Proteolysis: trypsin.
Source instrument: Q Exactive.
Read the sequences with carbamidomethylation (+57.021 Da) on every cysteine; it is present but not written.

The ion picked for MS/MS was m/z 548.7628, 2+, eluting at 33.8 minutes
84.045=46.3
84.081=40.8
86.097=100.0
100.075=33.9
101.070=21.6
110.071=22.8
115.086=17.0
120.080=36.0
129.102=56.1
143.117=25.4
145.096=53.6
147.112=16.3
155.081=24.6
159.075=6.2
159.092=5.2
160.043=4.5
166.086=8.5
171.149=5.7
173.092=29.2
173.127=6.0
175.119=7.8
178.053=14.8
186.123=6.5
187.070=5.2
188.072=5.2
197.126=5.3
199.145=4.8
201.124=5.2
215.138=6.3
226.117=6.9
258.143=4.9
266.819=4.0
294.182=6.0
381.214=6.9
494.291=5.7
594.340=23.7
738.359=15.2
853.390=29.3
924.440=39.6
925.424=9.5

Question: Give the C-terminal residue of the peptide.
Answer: K (lysine).

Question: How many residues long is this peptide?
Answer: The peptide is 10 residues long.

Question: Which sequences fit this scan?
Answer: ATADDELSFK
Chance of being right: 0.99

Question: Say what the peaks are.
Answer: L/I immonium = 86.097 | y1-18 = 129.102 | a2 = 145.096 | E-18 immonium = 84.045 | K-17 immonium = 84.081 | y8 = 924.440 | F immonium = 120.080 | y7 = 853.390 | b2 = 173.092 | b2-18 = 155.081 | y1 = 147.112 | y6 = 738.359 | y3 = 381.214 | b3-18 = 226.117 | internal AD-28 = 159.075 | internal LS-28 = 173.127 | y2 = 294.182 | y4 = 494.291 | internal LS = 201.124 | internal AD = 187.070

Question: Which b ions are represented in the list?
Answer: b2.

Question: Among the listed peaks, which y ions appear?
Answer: y1, y2, y3, y4, y6, y7 and y8.

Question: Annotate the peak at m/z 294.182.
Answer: The peak at m/z 294.182 is the ion y2, which here means the last 2 residues (FK), charge 1+.

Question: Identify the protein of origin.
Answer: Growth factor receptor-bound protein 2 (Grb2, Q60631), residues 11 to 20.